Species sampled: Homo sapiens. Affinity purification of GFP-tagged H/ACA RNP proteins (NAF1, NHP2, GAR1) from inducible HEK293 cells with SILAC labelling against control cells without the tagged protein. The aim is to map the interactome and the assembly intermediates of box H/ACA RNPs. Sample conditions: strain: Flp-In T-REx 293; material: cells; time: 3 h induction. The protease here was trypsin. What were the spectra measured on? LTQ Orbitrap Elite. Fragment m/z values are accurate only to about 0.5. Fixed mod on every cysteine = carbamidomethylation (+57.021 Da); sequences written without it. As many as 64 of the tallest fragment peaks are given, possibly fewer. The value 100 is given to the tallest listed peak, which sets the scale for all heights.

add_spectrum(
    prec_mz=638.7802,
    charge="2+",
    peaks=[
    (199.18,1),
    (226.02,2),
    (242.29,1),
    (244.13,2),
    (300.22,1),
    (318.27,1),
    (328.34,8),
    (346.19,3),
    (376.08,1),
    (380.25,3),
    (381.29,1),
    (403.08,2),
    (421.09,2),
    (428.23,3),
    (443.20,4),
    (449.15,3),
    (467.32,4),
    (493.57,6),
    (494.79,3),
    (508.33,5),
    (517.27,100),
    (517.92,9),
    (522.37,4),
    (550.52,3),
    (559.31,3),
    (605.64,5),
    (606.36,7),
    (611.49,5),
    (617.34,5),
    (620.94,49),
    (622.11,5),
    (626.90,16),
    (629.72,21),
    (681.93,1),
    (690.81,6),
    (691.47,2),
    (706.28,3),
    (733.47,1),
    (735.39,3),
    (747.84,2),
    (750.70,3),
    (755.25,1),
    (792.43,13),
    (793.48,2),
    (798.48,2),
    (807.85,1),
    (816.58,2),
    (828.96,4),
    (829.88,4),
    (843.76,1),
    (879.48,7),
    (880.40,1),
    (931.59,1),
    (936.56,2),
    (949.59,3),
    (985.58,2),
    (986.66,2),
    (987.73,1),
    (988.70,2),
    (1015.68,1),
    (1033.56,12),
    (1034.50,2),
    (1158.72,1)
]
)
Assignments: 517.27 y9²⁺, 629.72 precursor-H2O²⁺, 792.43 y6, 1033.56 y9, 328.34 y2, 606.36 y4, 879.48 y7, 508.33 y9-H2O²⁺, 467.32 b5-H2O, 443.20 y3, 380.25 b4-H2O, 735.39 y5, 1034.50 y9 13C, 793.48 y6 13C, 880.40 y7 13C
Hits:
1) ENPGSGEYDFR[+6.0201] [99%]
Mods: a heavy SILAC label on R11; Precursor mass error: -0.4 ppm; Cleavages seen: 7 of 10; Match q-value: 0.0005; Protein match: Mitochondrial import inner membrane translocase subunit Tim21 (TIMM21, Q9BVV7); Protein positions: 214-224; Observed mass: 1275.546 Da; Order not fixed by the main ion series: E1-N2, P3-G4, F10-R11